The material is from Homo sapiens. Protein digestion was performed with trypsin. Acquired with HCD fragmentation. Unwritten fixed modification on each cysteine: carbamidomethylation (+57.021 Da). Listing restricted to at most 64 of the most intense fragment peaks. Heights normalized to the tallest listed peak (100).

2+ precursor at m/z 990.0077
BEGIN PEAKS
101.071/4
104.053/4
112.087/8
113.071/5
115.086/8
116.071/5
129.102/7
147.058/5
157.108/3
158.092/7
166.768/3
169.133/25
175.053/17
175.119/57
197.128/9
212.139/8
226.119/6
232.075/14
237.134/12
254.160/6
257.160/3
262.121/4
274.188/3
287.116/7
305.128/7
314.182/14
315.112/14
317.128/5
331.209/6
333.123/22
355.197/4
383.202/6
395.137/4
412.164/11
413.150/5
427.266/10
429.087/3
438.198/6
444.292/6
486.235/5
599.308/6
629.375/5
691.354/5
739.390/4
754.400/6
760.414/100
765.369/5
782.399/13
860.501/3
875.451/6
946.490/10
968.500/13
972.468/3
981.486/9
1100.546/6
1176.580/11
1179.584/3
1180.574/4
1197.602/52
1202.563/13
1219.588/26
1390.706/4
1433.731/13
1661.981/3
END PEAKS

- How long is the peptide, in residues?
  The peptide has 18 residues.

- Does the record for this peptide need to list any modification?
  Affirmative: carbamylation on the N-terminus.

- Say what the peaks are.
  y1+ 175.119 | y2+ 274.188 | y3+ 331.209 | y4+ 444.292 | y6+ 629.375 | y7+ 760.414 | y10+ 1100.546 | y11+ 1197.602 | y11++ 599.308 | b1+ 175.053 | b2+ 232.075 | b3+ 333.123 | b7+ 782.399 | b11+ 1219.588 | y1-H2O+ 157.108 | y1-NH3+ 158.092 | y2-NH3+ 257.160 | y3-NH3+ 314.182 | y4-NH3+ 427.266 | y11-H2O+ 1179.584 | y11-NH3+ 1180.574 | y13-NH3+ 1433.731 | b3-H2O+ 315.112 | b4-H2O+ 412.164 | b7-NH3+ 765.369 | b11-NH3+ 1202.563 | a1+ 147.058 | a3+ 305.128 | a7+ 754.400 | parent-NH3++ 981.486 | int(PV-CO) 169.133 | int(PV) 197.128 | int(PQ) 226.119 | int(PR) 254.160 | int(MGQ) 317.128 | int(GTPV) 355.197 | int(PPQD) 438.198 | int(PRPPQD) 691.354 | immonium Q 101.071 | immonium M 104.053 | immonium R-NH3 112.087

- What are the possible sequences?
  1. (+43.01)-MGTPVPRPPQDMGQIGVR: near certain, 99%

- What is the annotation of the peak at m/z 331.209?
  Identity of m/z 331.209: y3+ - the last 3 residues (GVR), charge 1+.

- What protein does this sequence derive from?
  Splicing factor 3B subunit 2 (SF3B2, Q13435), residues 199 to 216.

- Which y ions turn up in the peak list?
  y1, y2, y3, y4, y6, y7, y10 and y11.